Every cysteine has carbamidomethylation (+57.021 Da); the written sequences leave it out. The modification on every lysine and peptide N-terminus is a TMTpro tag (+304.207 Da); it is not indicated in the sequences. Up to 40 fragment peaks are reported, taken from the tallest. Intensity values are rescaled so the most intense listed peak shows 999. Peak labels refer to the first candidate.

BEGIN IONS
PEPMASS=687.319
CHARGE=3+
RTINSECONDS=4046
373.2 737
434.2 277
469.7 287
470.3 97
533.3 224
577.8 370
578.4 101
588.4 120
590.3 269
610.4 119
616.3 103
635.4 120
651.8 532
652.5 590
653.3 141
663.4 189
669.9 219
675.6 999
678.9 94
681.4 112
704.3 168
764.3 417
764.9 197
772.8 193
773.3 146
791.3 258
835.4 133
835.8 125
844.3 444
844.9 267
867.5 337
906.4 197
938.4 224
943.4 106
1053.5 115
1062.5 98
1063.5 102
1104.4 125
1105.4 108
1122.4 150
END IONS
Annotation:
| m/z | ion |
|---|---|
| 373.2 | y3 +PTR |
| 533.3 | y4 +C |
| 590.3 | y5 +G |
| 704.3 | y6 +N |
| 791.3 | y7 +S |
| 906.4 | y8 +D |
| 1122.4 | y10 +DT |
| 610.4 | b3 +FGT |
| 681.4 | b4 +A |
| 867.5 | b5 +W |
| 938.4 | b6 +A |
| 1053.5 | b7 +D |
| 577.8 | b8++ +T |
| 635.4 | b9++ +D |
| 678.9 | b10++ +S |
| 764.3 | b12++ +NG |
| 844.3 | b13++ +C |
| 943.4 | b15++ +PT |
| 773.3 | y7-H2O |
| 1104.4 | y10-H2O |
| 588.4 | y11-H2O++ |
| 663.4 | b4-H2O |
| 669.9 | b10-H2O++ |
| 835.4 | b13-H2O++ |
| 1105.4 | y10-H2O iso1 |
Ranked matches:
1. FGTAWADTDSNGCPTR (near certain, 99%)
Mods: only the fixed ones
Chemical formula: C81[13C]7H131N23[15N]2O30S
Calculated monoisotopic mass: 2058.9390 Da
Share of listed intensity explained: 57%
Bond coverage: 12 of 15
Taxon: Streptomyces formicae
Observed mass: 2058.935 Da
Order taken from the database: F1-T3, P14-T15

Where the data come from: The sample is from Streptomyces formicae. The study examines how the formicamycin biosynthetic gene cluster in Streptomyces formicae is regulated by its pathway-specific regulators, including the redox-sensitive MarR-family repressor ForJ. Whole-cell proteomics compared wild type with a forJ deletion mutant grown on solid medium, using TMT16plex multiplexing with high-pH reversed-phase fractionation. Recorded for this sample: material: whole-cell biomass; medium: SFM agar; time: 5 days growth. The digest was prepared with trypsin. Precursors were fragmented using CID; instrument: Orbitrap Eclipse. The fragment scans are low resolution (about ±0.5 m/z).